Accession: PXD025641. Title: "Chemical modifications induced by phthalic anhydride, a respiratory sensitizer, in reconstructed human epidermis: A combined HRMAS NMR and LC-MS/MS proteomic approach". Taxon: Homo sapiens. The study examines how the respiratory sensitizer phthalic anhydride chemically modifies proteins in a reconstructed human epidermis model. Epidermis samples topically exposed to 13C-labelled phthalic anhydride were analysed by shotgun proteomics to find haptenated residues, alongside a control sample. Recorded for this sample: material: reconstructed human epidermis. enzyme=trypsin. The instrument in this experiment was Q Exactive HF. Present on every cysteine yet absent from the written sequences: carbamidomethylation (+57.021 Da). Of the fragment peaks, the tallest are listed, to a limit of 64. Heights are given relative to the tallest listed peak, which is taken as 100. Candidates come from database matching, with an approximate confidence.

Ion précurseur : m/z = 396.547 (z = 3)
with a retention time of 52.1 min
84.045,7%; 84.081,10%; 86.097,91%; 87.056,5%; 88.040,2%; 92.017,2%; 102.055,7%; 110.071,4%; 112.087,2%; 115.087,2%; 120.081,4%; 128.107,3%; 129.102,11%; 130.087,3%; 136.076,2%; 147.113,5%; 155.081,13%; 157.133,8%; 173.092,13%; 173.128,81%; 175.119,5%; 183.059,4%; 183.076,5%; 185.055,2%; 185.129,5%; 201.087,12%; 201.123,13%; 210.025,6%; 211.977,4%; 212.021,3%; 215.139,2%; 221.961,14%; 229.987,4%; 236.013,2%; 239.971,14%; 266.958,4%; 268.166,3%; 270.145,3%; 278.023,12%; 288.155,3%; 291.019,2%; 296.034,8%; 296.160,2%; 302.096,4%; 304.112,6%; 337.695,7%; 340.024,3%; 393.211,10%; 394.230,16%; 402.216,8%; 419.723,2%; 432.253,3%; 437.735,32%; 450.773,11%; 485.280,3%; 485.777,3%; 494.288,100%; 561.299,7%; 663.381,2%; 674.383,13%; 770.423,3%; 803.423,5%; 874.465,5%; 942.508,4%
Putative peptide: EAIAELEREK
ID confidence: secure, 99%
PTMs: none; Chemical formula: C50H86N14O19; Calculated monoisotopic mass: 1186.6194 Da; Cleavages seen: 7 of 9; Protein match: Plectin (PLEC, Q15149); Taxon: Homo sapiens; Measured neutral mass: 1186.619 Da; Stretches of unproven order: E1-A2, R8-E9
Fragment ions:
84.045,7% E-H2O immonium; 84.081,10% K-NH3 immonium; 86.097,91% L/I immonium; 87.056,5% ?; 88.040,2% ?; 92.017,2% ?; 102.055,7% a1; 110.071,4% ?; 112.087,2% R-NH3 immonium; 115.087,2% ?; 120.081,4% ?; 128.107,3% ?; 129.102,11% y1-H2O; 130.087,3% y1-NH3; 136.076,2% ?; 147.113,5% y1; 155.081,13% ?; 157.133,8% ?; 173.092,13% a2; 173.128,81% ?; 175.119,5% ?; 183.059,4% ?; 183.076,5% b2-H2O; 185.055,2% ?; 185.129,5% ?; 201.087,12% b2; 201.123,13% ?; 210.025,6% ?; 211.977,4% ?; 212.021,3% ?; 215.139,2% ?; 221.961,14% ?; 229.987,4% ?; 236.013,2% ?; 239.971,14% ?; 266.958,4% ?; 268.166,3% ?; 270.145,3% ?; 278.023,12% ?; 288.155,3% ?; 291.019,2% ?; 296.034,8% ?; 296.160,2% b3-H2O; 302.096,4% ?; 304.112,6% ?; 337.695,7% y5++; 340.024,3% ?; 393.211,10% y6-H2O++; 394.230,16% ?; 402.216,8% y6++; 419.723,2% ?; 432.253,3% y3; 437.735,32% y7++; 450.773,11% ?; 485.280,3% ?; 485.777,3% ?; 494.288,100% ?; 561.299,7% y4; 663.381,2% ?; 674.383,13% y5; 770.423,3% ?; 803.423,5% y6; 874.465,5% y7; 942.508,4% ?